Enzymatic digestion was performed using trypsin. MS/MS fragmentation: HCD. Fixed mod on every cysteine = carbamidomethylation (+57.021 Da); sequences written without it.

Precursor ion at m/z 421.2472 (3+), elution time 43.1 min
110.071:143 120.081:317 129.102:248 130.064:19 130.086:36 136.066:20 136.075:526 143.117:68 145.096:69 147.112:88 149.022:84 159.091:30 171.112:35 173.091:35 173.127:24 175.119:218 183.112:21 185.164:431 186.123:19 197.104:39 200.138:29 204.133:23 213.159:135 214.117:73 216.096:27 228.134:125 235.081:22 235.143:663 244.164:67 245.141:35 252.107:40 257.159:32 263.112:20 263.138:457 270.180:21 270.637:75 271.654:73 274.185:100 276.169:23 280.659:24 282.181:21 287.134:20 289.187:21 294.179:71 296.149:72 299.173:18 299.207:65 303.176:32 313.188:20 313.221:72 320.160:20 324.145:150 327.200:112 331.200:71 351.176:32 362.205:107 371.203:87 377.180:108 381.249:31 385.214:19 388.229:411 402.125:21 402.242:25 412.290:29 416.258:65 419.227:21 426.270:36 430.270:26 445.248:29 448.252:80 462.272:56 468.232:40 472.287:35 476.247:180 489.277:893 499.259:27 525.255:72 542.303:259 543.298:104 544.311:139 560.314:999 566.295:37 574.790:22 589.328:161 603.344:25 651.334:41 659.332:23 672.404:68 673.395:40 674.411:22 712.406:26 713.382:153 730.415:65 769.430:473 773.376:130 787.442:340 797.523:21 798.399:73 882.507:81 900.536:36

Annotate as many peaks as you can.
y1: 175.119
y2: 274.185
y3: 388.229
y4: 489.277
y4²⁺: 245.141
y5: 560.314
y5²⁺: 280.659
y6: 673.395
y7: 730.415
y8: 787.442
y9: 900.536
b2: 263.138
b3: 362.205
b6: 589.328
y2-NH3: 257.159
y3-NH3: 371.203
y5-H2O: 542.303
y5-H2O²⁺: 271.654
y7-H2O: 712.406
y7-NH3: 713.382
y8-H2O: 769.430
y8-H2O²⁺: 385.214
y9-H2O: 882.507
a2: 235.143
internal IG-CO: 143.117
internal AT-CO: 145.096
internal IG: 171.112
internal AT: 173.091
internal VI-CO: 185.164
internal NV-CO: 186.123
internal VI: 213.159
internal NV: 214.117
internal TN: 216.096
internal IGG: 228.134
internal VIG: 270.180
internal ATN: 287.134
internal VIGG: 327.200
Imm-Y: 136.075

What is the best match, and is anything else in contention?
VYVIGGIATNVR
ID confidence: 99%
Other possibilities: none found

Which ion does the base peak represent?
mz=560.314; ion=y5; description=the last 5 residues (ATNVR), charge 1+